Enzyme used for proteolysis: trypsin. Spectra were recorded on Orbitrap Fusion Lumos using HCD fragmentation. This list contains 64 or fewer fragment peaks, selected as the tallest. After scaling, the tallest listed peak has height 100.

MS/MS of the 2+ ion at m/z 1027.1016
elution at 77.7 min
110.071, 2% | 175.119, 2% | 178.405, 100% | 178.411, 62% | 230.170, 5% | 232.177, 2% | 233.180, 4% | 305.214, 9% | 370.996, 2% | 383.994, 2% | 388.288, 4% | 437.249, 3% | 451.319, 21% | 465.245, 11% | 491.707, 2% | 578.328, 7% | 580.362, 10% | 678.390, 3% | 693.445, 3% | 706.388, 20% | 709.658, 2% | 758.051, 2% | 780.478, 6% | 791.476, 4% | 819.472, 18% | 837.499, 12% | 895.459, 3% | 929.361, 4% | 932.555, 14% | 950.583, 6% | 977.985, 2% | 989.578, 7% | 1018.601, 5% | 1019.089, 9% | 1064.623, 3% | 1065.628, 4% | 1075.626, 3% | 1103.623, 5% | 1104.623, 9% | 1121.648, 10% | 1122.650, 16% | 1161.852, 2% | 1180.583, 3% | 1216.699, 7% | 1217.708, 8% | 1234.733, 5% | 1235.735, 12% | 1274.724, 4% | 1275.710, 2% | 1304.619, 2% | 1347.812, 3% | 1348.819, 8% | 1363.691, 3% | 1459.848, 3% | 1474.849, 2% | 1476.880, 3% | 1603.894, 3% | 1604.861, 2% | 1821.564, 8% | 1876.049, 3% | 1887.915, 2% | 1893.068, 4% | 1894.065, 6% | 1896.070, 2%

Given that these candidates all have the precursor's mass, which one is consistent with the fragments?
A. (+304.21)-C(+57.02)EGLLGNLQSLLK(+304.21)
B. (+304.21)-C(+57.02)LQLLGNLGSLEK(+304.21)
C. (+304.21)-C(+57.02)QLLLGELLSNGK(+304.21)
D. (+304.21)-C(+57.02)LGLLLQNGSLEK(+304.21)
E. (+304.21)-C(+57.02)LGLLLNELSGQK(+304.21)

Best fit: B

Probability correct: 0.99
Assigned peaks:
  305.214 intact tag
  437.249 a1
  451.319 y1
  465.245 b1
  578.328 b2
  580.362 y2
  678.390 a3
  693.445 y3
  706.388 b3
  780.478 y4
  791.476 a4
  819.472 b4
  837.499 y5
  932.555 b5
  950.583 y6
  989.578 b6
  1064.623 y7
  1075.626 a7
  1103.623 b7
  1104.623 y8-NH3
  1121.648 y8
  1216.699 b8
  1217.708 y9-NH3
  1234.733 y9
  1347.812 y10